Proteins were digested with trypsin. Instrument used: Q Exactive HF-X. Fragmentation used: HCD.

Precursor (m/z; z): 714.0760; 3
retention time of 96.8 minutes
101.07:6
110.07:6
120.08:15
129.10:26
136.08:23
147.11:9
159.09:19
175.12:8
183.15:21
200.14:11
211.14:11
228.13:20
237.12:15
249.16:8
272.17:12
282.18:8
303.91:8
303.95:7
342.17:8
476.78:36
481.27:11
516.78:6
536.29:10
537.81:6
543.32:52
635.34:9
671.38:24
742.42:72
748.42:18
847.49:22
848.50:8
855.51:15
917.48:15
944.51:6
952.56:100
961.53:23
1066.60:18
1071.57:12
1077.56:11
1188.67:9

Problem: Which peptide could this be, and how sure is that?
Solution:
1) TYKELLVNLNPIAQPLASR [0.99]

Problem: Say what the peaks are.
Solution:
101.07	Imm-Q
136.08	Imm-Y
175.12	y1
183.15	internal PI-CO
200.14	internal NL-CO
211.14	internal PI
228.13	internal NL
237.12	a2
272.17	y5 2+
282.18	internal PIA
476.78	y9 2+
481.27	b8 2+
537.81	b9 2+
543.32	y5
635.34	b5
671.38	y6
742.42	y7
748.42	b6
847.49	b7
855.51	y8
944.51	b8-NH3
952.56	y9
961.53	b8
1066.60	y10
1188.67	b10

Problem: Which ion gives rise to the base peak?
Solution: The peak at m/z 952.56 belongs to y9, i.e. the last 9 residues (PIAQPLASR), charge 1+.

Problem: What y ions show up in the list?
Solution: y1, y5, y6, y7, y8, y9 and y10.

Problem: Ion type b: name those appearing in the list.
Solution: b5, b6, b7, b8, b9 and b10.